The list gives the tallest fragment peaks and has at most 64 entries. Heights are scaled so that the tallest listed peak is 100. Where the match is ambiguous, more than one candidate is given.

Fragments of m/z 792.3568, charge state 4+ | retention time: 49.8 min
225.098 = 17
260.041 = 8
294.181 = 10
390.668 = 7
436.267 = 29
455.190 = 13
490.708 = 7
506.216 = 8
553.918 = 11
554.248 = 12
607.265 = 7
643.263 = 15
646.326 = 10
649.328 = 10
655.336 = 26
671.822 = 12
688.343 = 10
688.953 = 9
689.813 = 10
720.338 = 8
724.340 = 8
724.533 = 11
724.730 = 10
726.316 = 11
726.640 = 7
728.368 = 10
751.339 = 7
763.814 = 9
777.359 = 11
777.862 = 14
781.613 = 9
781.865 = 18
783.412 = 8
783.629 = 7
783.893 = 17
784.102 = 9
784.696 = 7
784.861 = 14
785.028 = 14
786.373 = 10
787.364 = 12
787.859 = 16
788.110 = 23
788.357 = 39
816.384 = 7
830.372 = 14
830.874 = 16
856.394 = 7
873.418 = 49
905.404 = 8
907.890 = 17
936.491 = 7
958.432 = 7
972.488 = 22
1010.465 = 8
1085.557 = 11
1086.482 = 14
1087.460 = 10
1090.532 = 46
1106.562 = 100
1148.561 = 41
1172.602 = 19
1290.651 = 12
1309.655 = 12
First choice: HSGSHHHEASSWADSSR(cit)HSLVGQGQSSGPR
Reliability: 0.90
Modifications: citrullination on R17; Intensity explained: 35%; Backbone bonds with an ion: 15 of 29; Precursor neutral mass: 3165.398 Da; Order not shown by the fragments: G3-H5, S10-D14, S15-R17, G24-R30
Interpreted peaks:
| m/z | ion |
|---|---|
| 225.098 | b2 |
| 390.668 | b7^2 |
| 455.190 | b8^2 |
| 490.708 | b9^2 |
| 506.216 | b5 |
| 643.263 | b6 |
| 646.326 | y13-H2O^2 |
| 655.336 | y13^2 |
| 688.343 | y7 |
| 763.814 | b14^2 |
| 787.859 | precursor-H2O^4 |
| 788.110 | precursor-NH3^4 |
| 788.357 | precursor-NH3^4 iso1 |
| 816.384 | y8 |
| 856.394 | y9-NH3 |
| 873.418 | y9 |
| 972.488 | y10 |
| 1010.465 | y29^3 |
| 1085.557 | y11 |
| 1172.602 | y12 |
| 1309.655 | y13 |

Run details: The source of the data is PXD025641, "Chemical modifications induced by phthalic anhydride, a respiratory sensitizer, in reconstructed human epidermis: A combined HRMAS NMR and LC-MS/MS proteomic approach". Source species: Homo sapiens. Sample conditions: material: reconstructed human epidermis. For digestion, trypsin was used. Measurements were performed with Q Exactive HF as the instrument.